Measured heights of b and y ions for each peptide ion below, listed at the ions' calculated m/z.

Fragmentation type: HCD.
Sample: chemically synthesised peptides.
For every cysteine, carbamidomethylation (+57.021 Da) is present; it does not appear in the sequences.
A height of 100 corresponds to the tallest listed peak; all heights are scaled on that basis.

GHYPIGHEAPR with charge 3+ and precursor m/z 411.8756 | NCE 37
175.119 17 y1
195.088 100 b2
272.172 13 y2
305.159 19 y5++
333.670 14 y6++
343.209 34 y3
358.151 26 b3
390.212 7 y7++
438.738 11 y8++
472.251 46 y4
568.288 2 b5
609.310 12 y5
625.309 2 b6
666.332 52 y6
779.416 19 y7
876.469 5 y8

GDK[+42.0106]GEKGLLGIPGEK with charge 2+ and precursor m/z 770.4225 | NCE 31
147.113 5 y1
276.155 4 y2
333.177 8 y3
343.161 8 b3
400.183 2 b4
430.230 100 y4
529.225 4 b5
543.314 1 y5
600.335 8 y6
657.320 2 b6
684.398 21 y13++
713.419 5 y7
714.342 2 b7
827.426 7 b8
883.525 11 y9
940.510 8 b9
997.531 12 b10
1011.620 5 y10
1110.615 28 b11
1140.662 2 y11
1197.684 4 y12

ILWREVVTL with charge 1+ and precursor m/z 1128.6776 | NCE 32
569.356 23 b4
698.398 8 b5
797.467 9 b6
896.535 17 b7
902.509 11 y7
997.583 19 b8
1015.594 100 y8

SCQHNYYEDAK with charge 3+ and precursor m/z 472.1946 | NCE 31
147.113 30 y1
218.150 100 y2
248.070 20 b2
257.097 1 b4++
313.145 1 y5++
314.119 8 b5++
333.177 23 y3
394.677 1 y6++
395.650 7 b6++
462.219 38 y4
513.187 9 b4
520.228 15 y8++
584.257 2 y9++
625.283 52 y5
627.230 16 b5
664.272 24 y10++
788.346 20 y6
790.294 25 b6
902.389 23 y7
953.357 4 b7
1039.448 7 y8

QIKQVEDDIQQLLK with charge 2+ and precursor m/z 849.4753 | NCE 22
498.303 17 b4
597.372 17 b5
719.880 25 b12++
726.414 17 b6
728.904 100 y12++
776.422 25 b13++
857.509 25 y7
972.536 17 y8
1101.579 42 y9
1200.647 33 y10
1328.706 25 y11

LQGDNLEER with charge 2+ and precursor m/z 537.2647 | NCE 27
175.119 2 y1
242.150 27 b2
299.171 2 b3
304.162 7 y2
414.198 1 b4
433.204 7 y3
480.723 13 y8++
546.288 3 y4
660.331 9 y5
775.358 5 y6
832.380 100 y7
960.438 7 y8

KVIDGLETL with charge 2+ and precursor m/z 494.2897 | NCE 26
132.102 59 y1
228.171 4 b2
233.150 92 y2
313.697 1 b6++
341.255 16 b3
362.192 6 y3
378.219 5 b7++
428.742 14 b8++
456.282 14 b4
513.303 10 b5
626.387 38 b6
647.325 2 y6
755.430 100 b7
760.409 2 y7
856.477 55 b8

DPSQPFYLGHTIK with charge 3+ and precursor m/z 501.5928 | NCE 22
147.113 4 y1
213.087 19 b2
249.655 1 y4++
278.166 2 y5++
300.119 7 b3
334.708 8 y6++
361.245 2 y3
416.240 5 y7++
428.178 15 b4
489.774 2 y8++
498.303 3 y4
525.230 5 b5
538.300 100 y9++
555.325 27 y5
602.330 5 y10++
622.291 3 b11++
645.846 36 y11++
668.409 16 y6
672.299 12 b6
694.372 3 y12++
831.472 15 y7
835.362 12 b7
978.541 3 y8
1075.594 9 y9

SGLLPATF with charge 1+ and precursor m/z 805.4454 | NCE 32
166.086 6 y1
258.145 66 b3
267.134 59 y2
338.171 6 y3
371.229 8 b4
435.224 100 y4
468.282 3 b5
539.319 2 b6
548.308 7 y5

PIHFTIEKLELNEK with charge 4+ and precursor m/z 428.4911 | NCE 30
147.113 50 y1
174.605 13 b3++
211.144 8 b2
248.139 11 b4++
276.155 23 y2
298.663 32 b5++
348.203 100 b3
360.546 4 b9+++
390.198 35 y3
403.561 6 b10+++
419.727 17 b7++
437.256 27 y7++
441.255 3 b11+++
455.254 3 y11+++
483.774 4 b8++
495.271 30 b4
500.940 26 y12+++
501.777 24 y8++
503.282 55 y4
538.635 16 y13+++
540.316 10 b9++
558.319 46 y9++
596.319 34 b5
604.837 11 b10++
608.843 48 y10++
632.325 60 y5
661.379 9 b11++
682.377 22 y11++
709.403 10 b6
745.409 55 y6
838.446 14 b7
873.504 26 y7
1002.547 24 y8
1115.631 3 y9